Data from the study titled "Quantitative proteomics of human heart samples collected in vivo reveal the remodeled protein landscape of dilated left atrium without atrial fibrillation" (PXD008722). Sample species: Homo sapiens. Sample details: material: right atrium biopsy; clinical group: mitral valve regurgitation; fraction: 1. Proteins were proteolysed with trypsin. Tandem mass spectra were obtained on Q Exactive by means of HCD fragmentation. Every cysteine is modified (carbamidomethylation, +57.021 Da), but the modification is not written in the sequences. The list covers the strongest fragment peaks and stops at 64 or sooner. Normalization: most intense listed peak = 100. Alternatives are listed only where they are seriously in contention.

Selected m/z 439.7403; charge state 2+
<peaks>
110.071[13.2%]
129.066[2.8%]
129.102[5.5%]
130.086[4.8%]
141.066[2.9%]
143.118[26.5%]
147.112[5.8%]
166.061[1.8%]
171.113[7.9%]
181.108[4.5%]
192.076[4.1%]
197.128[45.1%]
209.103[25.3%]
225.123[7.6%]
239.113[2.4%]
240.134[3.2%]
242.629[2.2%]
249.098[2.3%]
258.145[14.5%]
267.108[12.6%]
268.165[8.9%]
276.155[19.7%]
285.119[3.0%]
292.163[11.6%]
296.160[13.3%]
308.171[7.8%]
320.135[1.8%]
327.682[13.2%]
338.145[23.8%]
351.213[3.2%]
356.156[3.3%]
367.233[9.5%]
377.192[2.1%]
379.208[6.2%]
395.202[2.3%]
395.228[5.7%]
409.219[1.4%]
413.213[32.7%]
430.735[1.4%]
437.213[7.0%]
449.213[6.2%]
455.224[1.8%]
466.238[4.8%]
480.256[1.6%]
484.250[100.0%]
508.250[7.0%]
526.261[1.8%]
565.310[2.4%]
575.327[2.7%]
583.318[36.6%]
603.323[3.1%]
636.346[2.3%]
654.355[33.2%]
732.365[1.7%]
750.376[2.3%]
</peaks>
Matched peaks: 147.112 -> y1; 276.155 -> y2; 413.213 -> y3; 484.250 -> y4; 242.629 -> y4²⁺; 583.318 -> y5; 292.163 -> y5²⁺; 654.355 -> y6; 327.682 -> y6²⁺; 225.123 -> b2; 296.160 -> b3; 395.228 -> b4; 603.323 -> b6; 732.365 -> b7; 129.102 -> y1-H2O; 130.086 -> y1-NH3; 258.145 -> y2-H2O; 395.202 -> y3-H2O; 466.238 -> y4-H2O; 565.310 -> y5-H2O; 636.346 -> y6-H2O; 197.128 -> a2; 268.165 -> a3; 367.233 -> a4; 575.327 -> a6; 430.735 -> parent-H2O²⁺; 143.118 -> int(AV-CO); 171.113 -> int(AV); 181.108 -> int(AH-CO); 209.103 -> int(AH); 239.113 -> int(HE-CO); 249.098 -> int(HE-H2O); 267.108 -> int(HE); 308.171 -> int(VAH); 320.135 -> int(AHE-H2O); 338.145 -> int(AHE); 379.208 -> int(AVAH); 437.213 -> int(VAHE); 110.071 -> immonium H
Putative IDs:
- [-17.0265]-QLAVAHEK	high, 99%
Modified residues: cyclisation to pyroglutamate on the N-terminus
Formula: C39H63N11O12
Monoisotopic mass: 877.4658 Da
Mass error: +0.3 ppm
Share of listed intensity explained: 92%
Cleavages seen: 6 of 7
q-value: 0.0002
From protein: Electron transfer flavoprotein-ubiquinone oxidoreductase, mitochondrial (ETFDH, Q16134)
Neutral mass: 877.466 Da